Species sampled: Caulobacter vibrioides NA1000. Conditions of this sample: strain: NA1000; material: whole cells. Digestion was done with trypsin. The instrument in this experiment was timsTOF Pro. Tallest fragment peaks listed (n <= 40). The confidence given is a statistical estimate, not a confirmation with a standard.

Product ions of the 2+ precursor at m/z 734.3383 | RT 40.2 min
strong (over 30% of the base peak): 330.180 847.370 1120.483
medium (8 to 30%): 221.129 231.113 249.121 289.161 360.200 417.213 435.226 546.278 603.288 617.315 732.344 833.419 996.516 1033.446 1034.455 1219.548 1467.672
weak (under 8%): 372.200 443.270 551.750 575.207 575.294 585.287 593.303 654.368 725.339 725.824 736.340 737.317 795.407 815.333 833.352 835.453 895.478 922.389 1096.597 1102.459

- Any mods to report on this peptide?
  The answer is no.

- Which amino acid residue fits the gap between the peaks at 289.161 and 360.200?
  The spacing of 71.039 matches alanine (A), whose residue mass is 71.037.

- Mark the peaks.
  * 221.129 = a2
* 231.113 = b2-H2O
* 249.121 = b2
* 289.161 = y3
* 330.180 = b3-H2O
* 360.200 = y4
* 417.213 = b4-H2O
* 435.226 = b4
* 546.278 = y5
* 603.288 = b5-H2O
* 617.315 = y6
* 725.339 = parent-H2O^2+
* 725.824 = parent-NH3^2+
* 732.344 = y7
* 736.340 = b6
* 833.352 = b7-H2O
* 847.370 = y8
* 922.389 = b8
* 1033.446 = y9
* 1034.455 = y9 13C
* 1102.459 = y10-H2O
* 1120.483 = y10
* 1219.548 = y11
* 1467.672 = parent

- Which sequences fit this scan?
  - FTVSWDDAWAGGR	very strong

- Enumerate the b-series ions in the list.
  b2, b4, b6 and b8.